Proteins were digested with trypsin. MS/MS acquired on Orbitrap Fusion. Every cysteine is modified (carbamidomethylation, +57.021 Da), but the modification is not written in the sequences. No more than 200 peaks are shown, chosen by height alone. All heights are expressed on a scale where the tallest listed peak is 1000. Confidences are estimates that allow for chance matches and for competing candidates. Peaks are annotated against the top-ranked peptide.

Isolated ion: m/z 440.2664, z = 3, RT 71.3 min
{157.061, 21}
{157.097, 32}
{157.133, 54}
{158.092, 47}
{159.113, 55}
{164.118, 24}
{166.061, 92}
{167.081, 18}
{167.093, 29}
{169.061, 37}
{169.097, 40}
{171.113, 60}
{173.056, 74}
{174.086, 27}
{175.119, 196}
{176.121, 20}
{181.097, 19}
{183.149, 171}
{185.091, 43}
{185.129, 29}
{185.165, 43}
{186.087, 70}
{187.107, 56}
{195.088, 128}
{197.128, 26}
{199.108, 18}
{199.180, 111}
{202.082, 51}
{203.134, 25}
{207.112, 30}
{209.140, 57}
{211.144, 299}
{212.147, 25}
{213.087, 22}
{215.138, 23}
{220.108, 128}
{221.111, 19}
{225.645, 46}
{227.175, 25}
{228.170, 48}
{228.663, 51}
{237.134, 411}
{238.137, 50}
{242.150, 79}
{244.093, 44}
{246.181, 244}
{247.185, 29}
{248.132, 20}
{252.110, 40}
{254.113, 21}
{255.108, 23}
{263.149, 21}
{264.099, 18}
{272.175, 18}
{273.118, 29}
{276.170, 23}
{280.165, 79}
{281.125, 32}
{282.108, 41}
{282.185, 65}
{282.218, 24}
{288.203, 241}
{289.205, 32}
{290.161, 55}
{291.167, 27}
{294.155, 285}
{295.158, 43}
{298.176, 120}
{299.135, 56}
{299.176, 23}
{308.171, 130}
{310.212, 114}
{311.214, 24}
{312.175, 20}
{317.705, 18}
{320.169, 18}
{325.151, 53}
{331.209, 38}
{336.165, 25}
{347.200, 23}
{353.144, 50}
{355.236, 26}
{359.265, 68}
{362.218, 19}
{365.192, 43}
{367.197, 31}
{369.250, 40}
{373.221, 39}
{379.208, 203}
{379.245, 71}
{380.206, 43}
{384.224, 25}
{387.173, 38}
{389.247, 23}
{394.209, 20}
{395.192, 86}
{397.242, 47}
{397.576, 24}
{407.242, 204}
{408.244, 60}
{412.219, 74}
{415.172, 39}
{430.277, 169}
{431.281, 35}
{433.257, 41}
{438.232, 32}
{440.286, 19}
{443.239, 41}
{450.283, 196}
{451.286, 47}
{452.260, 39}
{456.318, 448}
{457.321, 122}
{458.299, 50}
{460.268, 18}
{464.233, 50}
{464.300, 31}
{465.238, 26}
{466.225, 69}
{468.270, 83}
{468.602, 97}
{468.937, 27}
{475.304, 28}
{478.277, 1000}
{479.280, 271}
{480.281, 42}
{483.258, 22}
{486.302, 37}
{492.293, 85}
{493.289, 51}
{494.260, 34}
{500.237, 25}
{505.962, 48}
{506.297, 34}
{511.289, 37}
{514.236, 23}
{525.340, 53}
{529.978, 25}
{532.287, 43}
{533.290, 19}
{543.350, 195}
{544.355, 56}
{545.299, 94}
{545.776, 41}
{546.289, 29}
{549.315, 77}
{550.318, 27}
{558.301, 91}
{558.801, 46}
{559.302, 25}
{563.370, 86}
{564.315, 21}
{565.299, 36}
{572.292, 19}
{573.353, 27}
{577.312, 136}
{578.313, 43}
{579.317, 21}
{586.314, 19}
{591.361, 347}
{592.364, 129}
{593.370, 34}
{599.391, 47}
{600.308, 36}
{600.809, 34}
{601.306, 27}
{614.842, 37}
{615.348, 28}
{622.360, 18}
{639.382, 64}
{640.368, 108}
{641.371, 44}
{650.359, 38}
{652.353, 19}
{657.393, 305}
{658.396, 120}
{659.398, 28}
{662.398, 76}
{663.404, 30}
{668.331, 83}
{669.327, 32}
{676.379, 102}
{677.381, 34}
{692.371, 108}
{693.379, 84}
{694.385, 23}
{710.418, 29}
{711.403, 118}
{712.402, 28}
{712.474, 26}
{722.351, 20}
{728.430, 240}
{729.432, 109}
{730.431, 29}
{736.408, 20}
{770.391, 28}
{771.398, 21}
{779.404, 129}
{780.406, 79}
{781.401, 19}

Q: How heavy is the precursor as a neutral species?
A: 1317.777 Da, from (m/z − 1.00728) × 3.

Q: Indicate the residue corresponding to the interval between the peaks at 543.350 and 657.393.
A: They sit 114.043 apart, and that matches asparagine (N) (residue mass 114.043).

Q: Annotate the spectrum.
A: 246.181 (y2) | 359.265 (y3) | 456.318 (y4) | 228.663 (y4^2) | 543.350 (y5) | 272.175 (y5^2) | 657.393 (y6) | 728.430 (y7) | 237.134 (b2) | 294.155 (b3) | 407.242 (b4) | 478.277 (b5) | 591.361 (b6) | 662.398 (b7) | 228.170 (y2-H2O) | 525.340 (y5-H2O) | 639.382 (y6-H2O) | 640.368 (y6-NH3) | 710.418 (y7-H2O) | 711.403 (y7-NH3) | 460.268 (b5-H2O) | 573.353 (b6-H2O) | 209.140 (a2) | 379.245 (a4) | 450.283 (a5) | 563.370 (a6) | 157.097 (internal SP-CO) | 157.133 (internal LA-CO) | 158.092 (internal AN-CO) | 167.081 (internal SP-H2O) | 167.093 (internal HG-CO) | 171.113 (internal GL) | 174.086 (internal NS-CO) | 183.149 (internal PL-CO) | 185.091 (internal SP) | 185.129 (internal LA) | 186.087 (internal AN) | 195.088 (internal HG) | 202.082 (internal NS) | 211.144 (internal PL) | 255.108 (internal ANS-H2O) | 273.118 (internal ANS) | 280.165 (internal SPL-H2O) | 281.125 (internal NSP-H2O) | 298.176 (internal SPL) | 299.135 (internal NSP) | 308.171 (internal HGL) | 310.212 (internal PLV) | 355.236 (internal GLAI) | 369.250 (internal LAIA) | 379.208 (internal HGLA) | 397.242 (internal SPLV) | 412.219 (internal NSPL) | 212.147 (internal PL M+1) | 238.137 (b2 M+1) | 247.185 (y2 M+1) | 295.158 (b3 M+1) | 299.176 (internal SPL M+1) | 311.214 (internal PLV M+1) | 408.244 (b4 M+1) | 451.286 (a5 M+1) | 457.321 (y4 M+1) | 479.280 (b5 M+1) | 480.281 (b5 M+2) | 544.355 (y5 M+1) | 592.364 (b6 M+1) | 593.370 (b6 M+2) | 641.371 (y6-NH3 M+1) | 658.396 (y6 M+1) | 659.398 (y6 M+2) | 663.404 (b7 M+1) | 712.402 (y7-NH3 M+1) | 729.432 (y7 M+1) | 730.431 (y7 M+2)

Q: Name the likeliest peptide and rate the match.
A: VHGLAIANSPLVK
Reliability: firm
Close rivals: none close
Probably mixed in: AAVAAGDFRIDPAGHMR, 4+, precursor 439.47. Ions: 175.119 (y1) | 242.150 (b3) | 384.224 (b5) | 500.237 (y4) | 668.331 (y6)